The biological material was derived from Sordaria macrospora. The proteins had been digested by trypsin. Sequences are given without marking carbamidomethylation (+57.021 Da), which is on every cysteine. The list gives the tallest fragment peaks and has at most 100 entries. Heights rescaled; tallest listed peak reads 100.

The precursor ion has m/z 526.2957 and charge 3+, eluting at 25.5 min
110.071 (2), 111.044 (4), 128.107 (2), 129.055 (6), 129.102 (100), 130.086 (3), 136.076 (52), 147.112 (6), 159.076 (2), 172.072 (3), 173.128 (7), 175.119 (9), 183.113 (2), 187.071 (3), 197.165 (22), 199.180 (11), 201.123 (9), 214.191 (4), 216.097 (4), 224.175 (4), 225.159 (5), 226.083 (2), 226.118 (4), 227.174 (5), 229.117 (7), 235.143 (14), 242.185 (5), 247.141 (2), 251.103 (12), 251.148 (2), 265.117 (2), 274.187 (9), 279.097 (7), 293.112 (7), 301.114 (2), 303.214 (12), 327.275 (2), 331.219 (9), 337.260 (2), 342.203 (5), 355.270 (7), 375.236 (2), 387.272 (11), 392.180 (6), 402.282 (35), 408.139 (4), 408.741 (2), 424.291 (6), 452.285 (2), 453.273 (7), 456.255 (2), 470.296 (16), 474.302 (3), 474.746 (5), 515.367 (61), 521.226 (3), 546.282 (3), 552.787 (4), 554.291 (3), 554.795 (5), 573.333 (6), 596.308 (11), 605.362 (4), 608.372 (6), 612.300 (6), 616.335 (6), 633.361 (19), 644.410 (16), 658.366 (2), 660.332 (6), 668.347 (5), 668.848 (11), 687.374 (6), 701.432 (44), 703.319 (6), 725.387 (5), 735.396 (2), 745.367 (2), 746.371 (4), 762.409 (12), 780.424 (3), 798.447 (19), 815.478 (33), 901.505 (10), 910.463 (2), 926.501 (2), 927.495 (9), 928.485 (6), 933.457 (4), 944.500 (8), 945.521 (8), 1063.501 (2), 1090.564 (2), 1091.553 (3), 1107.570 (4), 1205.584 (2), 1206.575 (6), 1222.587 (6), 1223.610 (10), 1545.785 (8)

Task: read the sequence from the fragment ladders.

The precursor ion at m/z 526.2957 carries charge 3+, so its neutral mass is 1575.865 Da.

y-ion series, C-terminus onward, starting at 19.018 (water plus a proton):
y1 147.112: +128.094 = K
y2 303.214: +156.102 = R
y3 402.282: +99.068 = V
y4 515.367: +113.085 = L/I
y5 644.410: +129.043 = E
y6 701.432: +57.022 = G
y7 815.478: +114.046 = N
y9 1107.570: +292.092 = perhaps E + Y (order unknown)
y10 1222.587: +115.017 = D
From the final y ion to the whole peptide (MH+): 354.29 = an unassigned stretch

From a start of one proton (1.007), the b ions read from the N-terminal end:
b2 242.185: +241.178 = perhaps K + L/I (order unknown)
b3 355.270: +113.085 = L/I
b4 470.296: +115.026 = D
b5 633.361: +163.065 = Y
b6 762.409: +129.048 = E
b8 933.457: +171.048 = perhaps G + N (order unknown)

These steps get as far as <gap 241.178>LDYENGELVRK, leaving the gaps open. Leu and Ile weigh the same, so both are written L.

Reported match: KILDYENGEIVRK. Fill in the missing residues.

KI weighs 241.179, for the gap of 241.178.
The peptide's calculated mass is 1575.862 Da.

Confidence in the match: almost certain
Peak annotations:
- y1-H2O, 129.10
- y1-NH3, 130.09
- Y immonium, 136.08
- y1, 147.11
- int(GE-CO), 159.08
- int(NG), 172.07
- int(GE), 187.07
- int(IL-CO), 199.18
- int(LD-CO), 201.12
- a2, 214.19
- b2-H2O, 224.18
- b2-NH3, 225.16
- int(IL), 227.17
- int(LD), 229.12
- b2, 242.19
- int(DY-CO), 251.10
- int(YE-CO), 265.12
- int(DY), 279.10
- int(YE), 293.11
- int(ENG), 301.11
- y2, 303.21
- a3, 327.28
- b3-H2O, 337.26
- int(ILD), 342.20
- b3, 355.27
- int(LDY), 392.18
- y3, 402.28
- int(DYE), 408.14
- b4-H2O, 452.29
- b4-NH3, 453.27
- b4, 470.30
- y4, 515.37
- int(LDYE), 521.23
- y9(2+), 554.29
- a5, 605.36
- b5-NH3, 616.34
- b5, 633.36
- y5, 644.41
- y11(2+), 668.35
- y6, 701.43
- b6-NH3, 745.37
- b6, 762.41
- y7-NH3, 798.45
- y7, 815.48
- y8-H2O, 926.50
- y8-NH3, 927.50
- b8, 933.46
- y8, 944.50
- y9-NH3, 1090.56
- y9, 1107.57
- y10-NH3, 1205.58
- y10, 1222.59